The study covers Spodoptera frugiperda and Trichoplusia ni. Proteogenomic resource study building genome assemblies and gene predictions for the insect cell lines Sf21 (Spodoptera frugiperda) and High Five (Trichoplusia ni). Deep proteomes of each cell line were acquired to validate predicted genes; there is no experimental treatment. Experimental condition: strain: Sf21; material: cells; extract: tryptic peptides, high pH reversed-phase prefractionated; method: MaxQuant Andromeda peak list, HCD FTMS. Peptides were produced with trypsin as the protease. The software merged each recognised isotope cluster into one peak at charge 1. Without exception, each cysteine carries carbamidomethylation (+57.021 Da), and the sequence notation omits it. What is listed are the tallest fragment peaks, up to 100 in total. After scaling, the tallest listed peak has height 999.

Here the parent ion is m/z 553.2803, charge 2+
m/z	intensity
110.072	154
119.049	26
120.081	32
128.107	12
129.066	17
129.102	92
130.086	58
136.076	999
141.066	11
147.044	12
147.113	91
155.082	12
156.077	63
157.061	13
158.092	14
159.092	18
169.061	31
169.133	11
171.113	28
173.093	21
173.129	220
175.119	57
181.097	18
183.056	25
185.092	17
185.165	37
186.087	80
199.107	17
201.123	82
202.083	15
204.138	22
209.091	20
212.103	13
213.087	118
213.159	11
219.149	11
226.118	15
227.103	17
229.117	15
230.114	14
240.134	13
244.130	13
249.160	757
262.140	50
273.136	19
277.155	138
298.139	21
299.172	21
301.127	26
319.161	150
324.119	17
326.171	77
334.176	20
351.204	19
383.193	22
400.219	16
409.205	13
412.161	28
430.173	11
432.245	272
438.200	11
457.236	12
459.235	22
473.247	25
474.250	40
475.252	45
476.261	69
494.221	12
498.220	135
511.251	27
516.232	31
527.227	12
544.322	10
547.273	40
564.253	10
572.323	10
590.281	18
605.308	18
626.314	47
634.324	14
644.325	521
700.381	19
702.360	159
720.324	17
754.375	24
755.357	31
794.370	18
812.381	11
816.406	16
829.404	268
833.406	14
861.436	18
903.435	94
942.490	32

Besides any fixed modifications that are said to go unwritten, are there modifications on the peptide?
No, none to report.

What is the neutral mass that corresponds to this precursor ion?
1104.546 Da [(m/z − 1.00728) × 2].

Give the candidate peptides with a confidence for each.
YIGQPDLGDK [confident, 99%]

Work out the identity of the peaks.
129.10 y1-H2O, 130.09 y1-NH3, 136.08 Imm-Y, 147.11 y1, 158.09 GQ-CO internal, 171.11 IG internal, 185.09 PD-CO internal, 186.09 GQ internal, 201.12 DL-CO internal, 213.09 PD internal, 226.12 QP internal, 229.12 DL internal, 244.13 y2-H2O, 249.16 a2, 262.14 y2, 277.16 b2, 299.17 IGQ internal, 319.16 y3, 326.17 PDL internal, 334.18 b3, 383.19 PDLG internal, 432.25 y4, 498.22 PDLGD internal, 547.27 y5, 626.31 y6-H2O, 644.33 y6, 754.38 y7-H2O, 755.36 y7-NH3, 812.38 y8-NH3, 829.40 y8, 942.49 y9